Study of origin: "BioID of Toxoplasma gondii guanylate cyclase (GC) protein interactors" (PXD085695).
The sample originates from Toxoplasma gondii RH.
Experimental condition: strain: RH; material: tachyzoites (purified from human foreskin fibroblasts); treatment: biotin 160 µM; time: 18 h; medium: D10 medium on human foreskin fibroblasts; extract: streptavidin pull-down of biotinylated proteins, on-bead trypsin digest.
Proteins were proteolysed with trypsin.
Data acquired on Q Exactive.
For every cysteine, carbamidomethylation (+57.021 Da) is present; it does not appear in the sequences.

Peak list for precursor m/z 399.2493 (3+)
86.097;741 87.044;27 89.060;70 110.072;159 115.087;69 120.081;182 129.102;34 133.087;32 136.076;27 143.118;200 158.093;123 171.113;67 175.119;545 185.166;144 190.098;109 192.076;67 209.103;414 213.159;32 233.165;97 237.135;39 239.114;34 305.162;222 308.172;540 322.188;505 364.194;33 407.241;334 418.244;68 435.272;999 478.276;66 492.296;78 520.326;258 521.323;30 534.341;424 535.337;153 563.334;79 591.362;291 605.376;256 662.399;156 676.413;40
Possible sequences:
1) AHVVLAAVLFR | 0.99
Elemental formula: C57H94N16O12 | Monoisotopic mass: 1194.7237 Da | Intensity explained: 87% | Cleavages seen: 9 of 10 | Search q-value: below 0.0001 | Observed mass: 1194.726 Da
Interpreted peaks: 435.272 [y3]; 86.097 [imm L/I]; 175.119 [y1]; 308.172 [b3]; 322.188 [y2]; 534.341 [y4]; 209.103 [b2]; 407.241 [b4]; 591.362 [b6]; 520.326 [b5]; 605.376 [y5]; 305.162 [y2-NH3]; 143.118 [internal-AV-CO]; 120.081 [imm F]; 110.072 [imm H]; 662.399 [b7]; 185.166 [internal-VL-CO]; 158.093 [y1-NH3]; 418.244 [y3-NH3]; 171.113 [internal-AV]; 676.413 [y6]; 237.135 [internal-HV]; 213.159 [internal-VL]